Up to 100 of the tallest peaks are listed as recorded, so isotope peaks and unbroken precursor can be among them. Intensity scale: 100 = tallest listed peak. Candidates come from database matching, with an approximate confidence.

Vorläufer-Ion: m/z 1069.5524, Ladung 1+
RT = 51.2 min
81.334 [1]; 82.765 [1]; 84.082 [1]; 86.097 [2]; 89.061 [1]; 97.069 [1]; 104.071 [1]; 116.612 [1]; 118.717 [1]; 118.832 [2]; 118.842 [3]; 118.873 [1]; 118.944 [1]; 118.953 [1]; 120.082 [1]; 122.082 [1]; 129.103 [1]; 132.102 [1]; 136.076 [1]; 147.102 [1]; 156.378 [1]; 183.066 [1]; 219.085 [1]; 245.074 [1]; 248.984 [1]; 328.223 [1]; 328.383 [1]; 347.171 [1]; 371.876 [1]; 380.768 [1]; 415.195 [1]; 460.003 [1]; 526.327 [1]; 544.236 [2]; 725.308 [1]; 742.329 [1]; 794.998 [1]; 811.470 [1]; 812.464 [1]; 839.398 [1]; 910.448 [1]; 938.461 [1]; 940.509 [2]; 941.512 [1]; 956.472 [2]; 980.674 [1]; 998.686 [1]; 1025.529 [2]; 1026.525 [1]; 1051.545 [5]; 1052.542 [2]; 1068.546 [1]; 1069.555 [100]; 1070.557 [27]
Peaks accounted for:
y1 132.102
y3 328.223
y5 526.327
y7 811.470
y8 940.509
b3 415.195
b4 544.236
b6 742.329
b7 839.398
b8 938.461
b6-NH3 725.308
parent-H2O 1051.545
parent 1069.555
Imm-L/I 86.097
y8 13C 941.512
parent-H2O 13C 1052.542
parent 13C 1070.557
Likeliest peptide: EEREPTPVL [high]
Modified residues: none; Calculated monoisotopic mass: 1068.5451 Da; Error: -0.0 ppm; Share of listed intensity explained: 87%; Cleavages seen: 7 of 8; Protein match: Lamina-associated polypeptide 2, isoform alpha (TMPO, P42166); Position in protein: 69-77; Species: Homo sapiens; Observed mass: 1068.545 Da

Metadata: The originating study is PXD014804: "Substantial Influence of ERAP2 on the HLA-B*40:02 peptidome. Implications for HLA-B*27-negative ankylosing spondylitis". The material is from Homo sapiens. Experimental condition: strain: HMy2.C1R transfected with HLA-B*40:02; material: B lymphoblastoid cells; extract: HLA class I-bound peptides (W6/32 immunoaffinity, acid elution). These are peptides measured without any protease digest. Mass spectrometer: Q Exactive. Fragmentation method: HCD.